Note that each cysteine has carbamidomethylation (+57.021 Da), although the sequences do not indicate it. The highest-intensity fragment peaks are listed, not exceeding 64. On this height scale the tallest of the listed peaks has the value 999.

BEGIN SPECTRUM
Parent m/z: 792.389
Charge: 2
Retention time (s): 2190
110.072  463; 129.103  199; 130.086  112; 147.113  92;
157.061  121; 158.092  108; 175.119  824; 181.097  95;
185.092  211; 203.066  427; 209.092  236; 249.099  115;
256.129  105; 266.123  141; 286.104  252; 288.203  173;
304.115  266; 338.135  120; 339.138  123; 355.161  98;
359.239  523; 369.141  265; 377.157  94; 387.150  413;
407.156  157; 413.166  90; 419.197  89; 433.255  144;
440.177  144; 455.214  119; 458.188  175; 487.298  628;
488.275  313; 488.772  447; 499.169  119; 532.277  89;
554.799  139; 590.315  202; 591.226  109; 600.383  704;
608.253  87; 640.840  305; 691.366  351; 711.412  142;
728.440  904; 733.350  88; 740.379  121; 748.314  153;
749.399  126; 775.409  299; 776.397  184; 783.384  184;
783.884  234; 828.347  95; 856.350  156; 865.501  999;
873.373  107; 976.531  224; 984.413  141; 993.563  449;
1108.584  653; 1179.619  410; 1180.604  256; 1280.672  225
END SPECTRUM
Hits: {"SDTTADQHQLQALR": 0.99}
Elemental formula: C64H106N22O25 | Monoisotopic mass: 1582.7699 Da | Order not fixed by the main ion series: S1-D2
Ion assignments: 175.12 [y1]; 288.20 [y2]; 359.24 [y3]; 487.30 [y4]; 600.38 [y5]; 728.44 [y6]; 865.50 [y7]; 433.26 [y7(2+)]; 993.56 [y8]; 1108.58 [y9]; 554.80 [y9(2+)]; 1179.62 [y10]; 590.32 [y10(2+)]; 1280.67 [y11]; 640.84 [y11(2+)]; 691.37 [y12(2+)]; 203.07 [b2]; 304.12 [b3]; 591.23 [b6]; 856.35 [b8]; 984.41 [b9]; 158.09 [y1-NH3]; 711.41 [y6-NH3]; 976.53 [y8-NH3]; 488.77 [y8-NH3(2+)]; 286.10 [b3-H2O]; 387.15 [b4-H2O]; 458.19 [b5-H2O]; 828.35 [a8]; 783.38 [prec-H2O(2+)]; 783.88 [prec-NH3(2+)]; 266.12 [int. QH]; 110.07 [imm H]

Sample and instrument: Cleaved with trypsin. The spectra come from Q Exactive HF, and fragmentation was by HCD.